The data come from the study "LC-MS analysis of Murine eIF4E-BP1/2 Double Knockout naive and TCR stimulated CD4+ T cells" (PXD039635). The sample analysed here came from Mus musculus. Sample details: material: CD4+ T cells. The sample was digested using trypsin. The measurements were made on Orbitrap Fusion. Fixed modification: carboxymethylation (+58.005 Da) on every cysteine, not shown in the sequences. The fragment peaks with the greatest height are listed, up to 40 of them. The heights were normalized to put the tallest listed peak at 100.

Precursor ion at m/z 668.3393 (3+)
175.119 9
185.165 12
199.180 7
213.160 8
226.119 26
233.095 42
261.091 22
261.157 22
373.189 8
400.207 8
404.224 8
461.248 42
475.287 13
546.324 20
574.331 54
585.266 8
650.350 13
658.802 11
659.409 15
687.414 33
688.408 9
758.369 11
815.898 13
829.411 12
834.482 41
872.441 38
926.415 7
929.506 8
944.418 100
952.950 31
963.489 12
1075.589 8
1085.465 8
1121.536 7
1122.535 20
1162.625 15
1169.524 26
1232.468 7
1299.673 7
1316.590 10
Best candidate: RPTEICADPQFIIGGATR
Confidence: very likely
Lower-ranked matches: none in contention
Modifications: only the fixed ones
Formula: C86H139N25O28S
Calculated mass: 2001.9942 Da
Matched intensity: 51%
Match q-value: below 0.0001
Protein match: Calpain-2 catalytic subunit (Capn2, O08529)
Protein positions: 77-94
Ions assigned:
| m/z | ion |
|---|---|
| 175.119 | y1 |
| 404.224 | y4 |
| 461.248 | y5 |
| 574.331 | y6 |
| 687.414 | y7 |
| 834.482 | y8 |
| 944.418 | b8 |
| 1169.524 | b10 |
| 585.266 | b10^2+ |
| 1316.590 | b11 |
| 658.802 | b11^2+ |
| 815.898 | y15-18^2+ |
| 226.119 | internal-PQ |
| 373.189 | internal-PQF |
Likely interfering peptide: VCIDSEHSSDTLLATLNK (3+), giving b2 261.091, y2 261.157, y4 475.287, y5 546.324, y6 659.409, y11 1162.625, b11 1232.468